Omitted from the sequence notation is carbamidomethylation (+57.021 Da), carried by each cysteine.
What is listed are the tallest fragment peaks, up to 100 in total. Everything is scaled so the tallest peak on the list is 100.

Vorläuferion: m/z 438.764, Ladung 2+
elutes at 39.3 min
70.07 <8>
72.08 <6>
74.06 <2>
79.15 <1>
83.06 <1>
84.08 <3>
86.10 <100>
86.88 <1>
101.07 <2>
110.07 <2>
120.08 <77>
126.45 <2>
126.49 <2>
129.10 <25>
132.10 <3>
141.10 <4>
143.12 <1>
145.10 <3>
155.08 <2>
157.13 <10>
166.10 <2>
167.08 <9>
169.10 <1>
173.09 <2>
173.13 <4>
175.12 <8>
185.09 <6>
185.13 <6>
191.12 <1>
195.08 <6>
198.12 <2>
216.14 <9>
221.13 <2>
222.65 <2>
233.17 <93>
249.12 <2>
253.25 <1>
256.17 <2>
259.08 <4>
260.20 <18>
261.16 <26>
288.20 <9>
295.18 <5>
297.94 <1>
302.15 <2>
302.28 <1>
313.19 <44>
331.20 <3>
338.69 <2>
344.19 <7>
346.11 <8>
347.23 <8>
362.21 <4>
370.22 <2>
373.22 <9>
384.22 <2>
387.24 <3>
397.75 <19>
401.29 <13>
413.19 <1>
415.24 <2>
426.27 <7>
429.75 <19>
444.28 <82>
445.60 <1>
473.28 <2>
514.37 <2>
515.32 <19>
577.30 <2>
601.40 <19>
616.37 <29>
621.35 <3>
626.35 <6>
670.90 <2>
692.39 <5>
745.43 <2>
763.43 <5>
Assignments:
132.10: y1 +L
260.20: y2 +K
347.23: y3 +S
444.28: y4 +P
222.65: y4++
515.32: y5 +A
616.37: y6 +T
763.43: y7 +F
261.16: b2 +LF
362.21: b3 +T
745.43: b7
373.22: b7++
426.27: y4-H2O
344.19: b3-H2O
415.24: b4-H2O
233.17: a2
141.10: int(AP-CO)
145.10: int(TA-CO)
155.08: int(TA-H2O)
167.08: int(PS-H2O)
169.10: int(AP)
173.09: int(TA)
185.09: int(PS)
198.12: int(SK-H2O)
216.14: int(SK)
221.13: int(FT-CO)
249.12: int(FT)
295.18: int(PSK-H2O)
313.19: int(PSK)
384.22: int(APSK)
70.07: immonium P
74.06: immonium T
84.08: immonium K-NH3
86.10: immonium L/I
120.08: immonium F
Hits:
1. LFTAPSKL (0.99)
Intensity explained: 74%
Bond coverage: 7 of 7
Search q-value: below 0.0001
Species: Sordaria macrospora
Measured neutral mass: 875.513 Da

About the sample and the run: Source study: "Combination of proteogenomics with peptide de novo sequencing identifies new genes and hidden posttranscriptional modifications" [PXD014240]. The origin of the sample is Sordaria macrospora. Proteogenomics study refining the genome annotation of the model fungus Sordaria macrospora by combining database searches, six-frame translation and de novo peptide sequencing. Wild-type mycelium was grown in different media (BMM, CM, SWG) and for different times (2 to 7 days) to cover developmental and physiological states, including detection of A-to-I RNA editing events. Sample conditions: strain: R19027 (wild type); genotype: wild type; genome: PRJNA391581; material: mycelium; time: 7 days; medium: BMM liquid medium; method: trypsin digestion, pH 8. The digesting enzyme was trypsin.